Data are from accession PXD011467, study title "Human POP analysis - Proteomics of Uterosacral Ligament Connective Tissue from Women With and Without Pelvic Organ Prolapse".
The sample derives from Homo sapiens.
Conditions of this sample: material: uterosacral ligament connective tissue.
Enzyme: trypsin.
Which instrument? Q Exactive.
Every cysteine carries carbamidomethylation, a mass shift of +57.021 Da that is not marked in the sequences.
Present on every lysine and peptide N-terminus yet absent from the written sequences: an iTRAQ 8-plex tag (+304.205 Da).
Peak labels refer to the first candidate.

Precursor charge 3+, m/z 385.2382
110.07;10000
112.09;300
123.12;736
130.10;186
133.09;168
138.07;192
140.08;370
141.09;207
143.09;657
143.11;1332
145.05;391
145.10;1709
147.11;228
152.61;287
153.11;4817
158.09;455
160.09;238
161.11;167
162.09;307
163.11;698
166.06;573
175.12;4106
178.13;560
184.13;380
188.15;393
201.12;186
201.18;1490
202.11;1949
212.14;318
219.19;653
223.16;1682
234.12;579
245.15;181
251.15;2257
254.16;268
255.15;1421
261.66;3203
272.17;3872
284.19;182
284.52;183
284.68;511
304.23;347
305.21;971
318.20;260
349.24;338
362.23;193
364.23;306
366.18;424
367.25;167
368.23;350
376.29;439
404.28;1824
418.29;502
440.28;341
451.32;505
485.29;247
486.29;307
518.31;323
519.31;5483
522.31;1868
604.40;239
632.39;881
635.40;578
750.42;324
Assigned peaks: 110.07 = Imm-H | 112.09 = Imm-R-NH3 | 158.09 = y1-NH3 | 175.12 = y1 | 223.16 = int LH-CO | 251.15 = int LH | 254.16 = y2-H2O | 255.15 = y2-NH3 | 261.66 = y4++ | 272.17 = y2 | 305.21 = tag ion | 318.20 = y5++ | 364.23 = int LHL | 366.18 = int DLH | 367.25 = y3-H2O | 368.23 = y3-NH3 | 376.29 = a1 | 404.28 = b1 | 519.31 = b2 | 522.31 = y4 | 604.40 = a3 | 632.39 = b3 | 635.40 = y5 | 750.42 = y6
Leading candidate: VDLHLPR, good, 95%
Calculated monoisotopic mass: 1152.6922 Da | Mass error: +0.5 ppm | Matched intensity: 64% | Bonds covered: 5 of 6 | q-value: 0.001 | Neutral mass: 1152.693 Da